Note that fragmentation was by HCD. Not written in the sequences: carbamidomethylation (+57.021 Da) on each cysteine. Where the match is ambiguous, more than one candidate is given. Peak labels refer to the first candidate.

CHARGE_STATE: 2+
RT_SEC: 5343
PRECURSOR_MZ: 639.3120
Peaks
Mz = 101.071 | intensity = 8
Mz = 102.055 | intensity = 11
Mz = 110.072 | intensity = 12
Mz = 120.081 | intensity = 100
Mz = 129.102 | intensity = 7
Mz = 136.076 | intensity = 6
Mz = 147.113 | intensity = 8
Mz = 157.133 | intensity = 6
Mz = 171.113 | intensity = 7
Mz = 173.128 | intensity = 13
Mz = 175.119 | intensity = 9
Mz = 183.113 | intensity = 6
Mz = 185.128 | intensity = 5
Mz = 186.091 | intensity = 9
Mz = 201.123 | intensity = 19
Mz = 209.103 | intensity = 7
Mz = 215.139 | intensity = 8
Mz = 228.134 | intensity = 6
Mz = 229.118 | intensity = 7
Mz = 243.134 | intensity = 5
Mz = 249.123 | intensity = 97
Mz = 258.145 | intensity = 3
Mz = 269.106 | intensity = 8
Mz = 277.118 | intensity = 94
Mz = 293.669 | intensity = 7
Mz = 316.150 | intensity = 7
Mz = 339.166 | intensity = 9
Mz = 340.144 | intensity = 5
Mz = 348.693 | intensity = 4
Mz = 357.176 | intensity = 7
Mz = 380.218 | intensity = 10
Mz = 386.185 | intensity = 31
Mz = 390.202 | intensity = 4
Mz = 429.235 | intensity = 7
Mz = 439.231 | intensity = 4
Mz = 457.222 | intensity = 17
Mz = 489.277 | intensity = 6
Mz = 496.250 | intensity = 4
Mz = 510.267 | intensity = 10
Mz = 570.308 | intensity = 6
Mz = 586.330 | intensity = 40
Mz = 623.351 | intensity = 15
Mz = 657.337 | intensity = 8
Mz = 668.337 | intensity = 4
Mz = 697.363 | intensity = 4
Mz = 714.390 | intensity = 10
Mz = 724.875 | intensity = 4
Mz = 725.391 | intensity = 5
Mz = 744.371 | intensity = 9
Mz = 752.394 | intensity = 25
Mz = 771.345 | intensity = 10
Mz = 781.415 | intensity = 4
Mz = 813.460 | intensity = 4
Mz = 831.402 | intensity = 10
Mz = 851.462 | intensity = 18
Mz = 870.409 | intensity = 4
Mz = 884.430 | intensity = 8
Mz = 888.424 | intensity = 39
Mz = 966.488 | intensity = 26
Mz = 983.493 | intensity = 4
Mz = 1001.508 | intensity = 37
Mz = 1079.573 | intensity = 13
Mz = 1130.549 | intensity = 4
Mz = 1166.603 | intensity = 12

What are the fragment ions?
249.123  y2+ +MV
386.185  y3+ +H
457.222  y4+ +A
570.308  y5+ +I
657.337  y6+ +S
744.371  y7+ +S
831.402  y8+ +S
888.424  y9+ +G
1001.508  y10+ +L
1130.549  y11+ +E
277.118  b2+ +FE
390.202  b3+ +L
870.409  y9-H2O+
983.493  y10-H2O+
157.133  internal IA-CO
171.113  internal LG
173.128  internal SI-CO
183.113  internal SI-H2O
185.128  internal IA
201.123  internal SI
209.103  internal AH
215.139  internal EL-CO
243.134  internal EL
258.145  internal LGS
269.106  internal HM
340.144  internal AHM
102.055  imm(E)
110.072  imm(H)
120.081  imm(F)

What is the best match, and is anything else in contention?
FELGSSSIAHMV, probability 0.99

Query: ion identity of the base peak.
m/z 120.081 is assigned as imm(F), that is, the immonium ion of phenylalanine.

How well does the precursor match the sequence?
A theoretical m/z of 639.3134 puts the error at -2.1 ppm.

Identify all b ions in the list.
b2 and b3.

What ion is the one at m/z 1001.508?
m/z: 1001.508 | Ion: y10+ | Description: the last 10 residues (LGSSSIAHMV), charge 1+